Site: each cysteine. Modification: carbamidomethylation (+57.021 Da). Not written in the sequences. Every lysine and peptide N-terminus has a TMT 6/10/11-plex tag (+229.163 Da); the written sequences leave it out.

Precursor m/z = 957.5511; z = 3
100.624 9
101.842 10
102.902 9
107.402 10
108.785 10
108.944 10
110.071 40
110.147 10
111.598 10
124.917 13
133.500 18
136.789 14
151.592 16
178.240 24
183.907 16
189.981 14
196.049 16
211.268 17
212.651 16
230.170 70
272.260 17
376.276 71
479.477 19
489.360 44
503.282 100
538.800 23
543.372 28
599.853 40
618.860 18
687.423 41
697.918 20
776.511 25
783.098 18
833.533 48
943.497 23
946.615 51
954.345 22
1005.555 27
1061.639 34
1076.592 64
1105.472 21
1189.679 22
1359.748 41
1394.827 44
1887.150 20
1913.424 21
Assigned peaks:
| m/z | ion |
|---|---|
| 376.28 | y1 +K |
| 489.36 | y2 +I |
| 776.51 | y5 +STV |
| 833.53 | y6 +G |
| 946.62 | y7 +L |
| 1061.64 | y8 +D |
| 599.85 | y9^2 +H |
| 1394.83 | y11 +PV |
| 697.92 | y11^2 |
| 543.37 | b3 +TVI |
| 687.42 | b5 +GS |
| 1005.56 | b8 +FNG |
| 1076.59 | b9 +A |
| 1189.68 | b10 +L |
| 1359.75 | b12-18 |
| 110.07 | imm. H |
| 230.17 | cleaved tag |
Potential peptides:
  TVIGSFNGALSTVPVHDLGSTVIK (confidence 99%)
Mods: only the fixed ones
Molecular formula: C124[13C]8H218N30[15N]2O38
Error: -0.1 ppm
Cleavages seen: 13 of 23
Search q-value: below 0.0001
Protein: Acetyl-CoA acetyltransferase 2 (HMGCLL1, A0ABI7Z4M2)
Precursor neutral mass: 2869.631 Da
Order taken from the database: T1-I3, G4-S5, F6-G8, S11-V13, P14-V15, S20-V22

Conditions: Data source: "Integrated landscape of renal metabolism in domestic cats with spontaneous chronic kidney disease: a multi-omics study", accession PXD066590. Species sampled: Felis catus. For digestion, trypsin was used. MS instrument: Orbitrap Fusion Lumos.